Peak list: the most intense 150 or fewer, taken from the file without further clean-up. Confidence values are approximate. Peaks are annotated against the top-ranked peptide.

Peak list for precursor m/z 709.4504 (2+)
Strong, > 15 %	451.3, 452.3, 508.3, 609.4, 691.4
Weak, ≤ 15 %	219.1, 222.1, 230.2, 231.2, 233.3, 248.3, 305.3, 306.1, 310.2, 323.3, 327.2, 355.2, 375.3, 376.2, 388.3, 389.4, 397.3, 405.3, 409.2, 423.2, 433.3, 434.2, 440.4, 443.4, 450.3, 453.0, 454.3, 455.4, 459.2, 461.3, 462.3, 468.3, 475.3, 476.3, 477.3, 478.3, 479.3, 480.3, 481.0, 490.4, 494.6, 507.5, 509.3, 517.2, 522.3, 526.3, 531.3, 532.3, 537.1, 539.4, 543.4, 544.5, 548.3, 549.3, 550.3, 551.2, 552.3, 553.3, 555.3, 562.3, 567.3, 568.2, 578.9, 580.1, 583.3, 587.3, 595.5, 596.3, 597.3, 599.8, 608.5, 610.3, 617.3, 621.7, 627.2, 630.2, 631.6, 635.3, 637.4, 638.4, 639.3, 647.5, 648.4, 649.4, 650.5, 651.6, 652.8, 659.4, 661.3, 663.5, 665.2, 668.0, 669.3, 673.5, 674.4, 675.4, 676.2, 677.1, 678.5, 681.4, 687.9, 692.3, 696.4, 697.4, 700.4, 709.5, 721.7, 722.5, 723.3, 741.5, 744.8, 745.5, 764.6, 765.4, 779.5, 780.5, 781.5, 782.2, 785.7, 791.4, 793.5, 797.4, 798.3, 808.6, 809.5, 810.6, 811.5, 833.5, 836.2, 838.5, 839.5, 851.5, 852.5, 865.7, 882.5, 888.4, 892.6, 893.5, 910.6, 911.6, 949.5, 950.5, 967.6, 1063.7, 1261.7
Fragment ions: 451.3 [y1], 508.3 [y2], 609.4 [y3], 722.5 [y4], 851.5 [y5], 950.5 [y6], 1063.7 [y7], 468.3 [b5], 567.3 [b6], 696.4 [b7], 809.5 [b8], 910.6 [b9], 967.6 [b10], 549.3 [b6-H2O], 892.6 [b9-H2O], 949.5 [b10-H2O], 781.5 [a8], 700.4 [prec-H2O++], 509.3 [y2 isotope], 568.2 [b6 isotope], 610.3 [y3 isotope], 697.4 [b7 isotope], 723.3 [y4 isotope], 810.6 [b8 isotope], 852.5 [y5 isotope], 893.5 [b9-H2O isotope], 911.6 [b9 isotope]
Peptide: LAGILVELTGK(+304.21) 99%
Modified residues: a TMTpro tag on K11 | Chemical formula: C59[13C]7H117N13[15N]2O18 | Mass error: -1.0 ppm | Bond coverage: 7 of 10 | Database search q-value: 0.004 | From protein: Bifunctional ligase/repressor BirA (birA, P06709) | Protein's organism: Escherichia coli | Precursor neutral mass: 1416.886 Da | Order not shown by the fragments: L1-I4

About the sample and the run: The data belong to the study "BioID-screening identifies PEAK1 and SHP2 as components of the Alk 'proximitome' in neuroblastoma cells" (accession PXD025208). Material from Homo sapiens was analysed. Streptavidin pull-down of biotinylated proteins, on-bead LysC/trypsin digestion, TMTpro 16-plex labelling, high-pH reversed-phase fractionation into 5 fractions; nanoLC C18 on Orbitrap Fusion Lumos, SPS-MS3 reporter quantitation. Sample details: strain: neuroblastoma cell line expressing inducible ALK-BirA*; material: cells; extract: streptavidin pull-down of biotinylated proteins. The protein sample was treated with trypsin for digestion. The fragmentation method was CID, and the measurements were made on Orbitrap Fusion Lumos. The fragment scans are low resolution (about ±0.5 m/z).